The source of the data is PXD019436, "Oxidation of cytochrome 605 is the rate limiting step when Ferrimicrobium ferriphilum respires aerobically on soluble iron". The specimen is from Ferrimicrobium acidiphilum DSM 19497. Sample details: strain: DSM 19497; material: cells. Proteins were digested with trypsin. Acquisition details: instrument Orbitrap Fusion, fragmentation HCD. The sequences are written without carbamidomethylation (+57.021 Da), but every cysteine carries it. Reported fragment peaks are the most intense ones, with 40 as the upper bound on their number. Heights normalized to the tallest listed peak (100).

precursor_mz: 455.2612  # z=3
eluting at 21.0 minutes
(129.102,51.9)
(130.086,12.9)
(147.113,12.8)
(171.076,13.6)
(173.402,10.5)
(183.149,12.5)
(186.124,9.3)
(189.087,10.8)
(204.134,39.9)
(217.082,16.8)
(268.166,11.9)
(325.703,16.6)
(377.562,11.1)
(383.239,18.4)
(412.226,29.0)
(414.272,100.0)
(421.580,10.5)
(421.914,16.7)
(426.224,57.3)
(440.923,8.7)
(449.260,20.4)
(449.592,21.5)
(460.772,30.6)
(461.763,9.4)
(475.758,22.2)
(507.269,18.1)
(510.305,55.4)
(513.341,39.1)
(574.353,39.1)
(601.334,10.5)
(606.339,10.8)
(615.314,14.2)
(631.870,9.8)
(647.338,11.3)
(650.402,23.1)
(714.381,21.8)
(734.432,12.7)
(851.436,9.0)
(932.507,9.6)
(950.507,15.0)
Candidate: TDKVGNVHVPIGK, probability 0.99
Modified residues: none
Theoretical neutral mass: 1362.7619 Da
Precursor mass error: -0.1 ppm
Bond coverage: 10 of 12
Species: Ferrimicrobium acidiphilum
Observed mass: 1362.762 Da
Matched peaks: 147.113 (y1), 204.134 (y2), 414.272 (y4), 513.341 (y5), 650.402 (y6), 325.703 (y6^2+), 460.772 (y9^2+), 510.305 (y10^2+), 574.353 (y11^2+), 383.239 (y11^3+), 631.870 (y12^2+), 421.580 (y12^3+), 217.082 (b2), 615.314 (b6), 714.381 (b7), 851.436 (b8), 426.224 (b8^2+), 950.507 (b9), 475.758 (b9^2+), 129.102 (y1-H2O), 130.086 (y1-NH3), 186.124 (y2-H2O), 932.507 (b9-H2O), 189.087 (a2), 449.260 (parent-H2O^3+), 449.592 (parent-NH3^3+), 268.166 (internal-PIG)